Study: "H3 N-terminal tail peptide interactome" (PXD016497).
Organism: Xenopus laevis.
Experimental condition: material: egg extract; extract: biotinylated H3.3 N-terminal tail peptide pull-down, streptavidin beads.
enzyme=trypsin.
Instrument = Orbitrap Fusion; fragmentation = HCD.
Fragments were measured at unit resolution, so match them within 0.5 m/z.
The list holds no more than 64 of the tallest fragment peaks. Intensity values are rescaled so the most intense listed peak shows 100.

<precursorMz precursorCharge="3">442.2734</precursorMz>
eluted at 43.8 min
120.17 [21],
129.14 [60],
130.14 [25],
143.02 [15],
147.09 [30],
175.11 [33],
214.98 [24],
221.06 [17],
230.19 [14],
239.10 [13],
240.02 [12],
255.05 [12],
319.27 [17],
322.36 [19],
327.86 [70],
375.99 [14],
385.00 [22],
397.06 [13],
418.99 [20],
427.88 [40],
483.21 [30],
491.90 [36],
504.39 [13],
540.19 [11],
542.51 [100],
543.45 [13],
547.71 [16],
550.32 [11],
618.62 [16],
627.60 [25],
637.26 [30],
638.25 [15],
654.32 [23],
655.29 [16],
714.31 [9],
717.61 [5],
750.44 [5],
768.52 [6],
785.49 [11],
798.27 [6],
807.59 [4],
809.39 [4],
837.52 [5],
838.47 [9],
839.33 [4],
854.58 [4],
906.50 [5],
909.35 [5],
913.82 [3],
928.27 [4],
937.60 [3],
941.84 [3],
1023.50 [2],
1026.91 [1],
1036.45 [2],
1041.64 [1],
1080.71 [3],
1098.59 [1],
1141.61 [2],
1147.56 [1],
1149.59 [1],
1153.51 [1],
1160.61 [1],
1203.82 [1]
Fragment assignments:
  175.11 y1+ +R
  654.32 y5+
  854.58 y7+ +SI
  427.88 y7++
  491.90 y8++ +Q
  542.51 y9++ +T
  627.60 y11++ +GL
  129.14 b2+ +AG
  768.52 b8+
  385.00 b8++
  837.52 y7-NH3+
  618.62 y11-H2O++
  375.99 b8-H2O++ or y6-NH3++
  418.99 y7-H2O++ or y11+++
  540.19 b6-H2O+ or y4-NH3+
Peptide: AGLTQSIPILRR (almost certain, 99%)
Formula: C58H105N19O16
Mass error: -0.2 ppm
Explained intensity: 43%
Cleavages seen: 8 of 11
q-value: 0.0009
Measured neutral mass: 1323.798 Da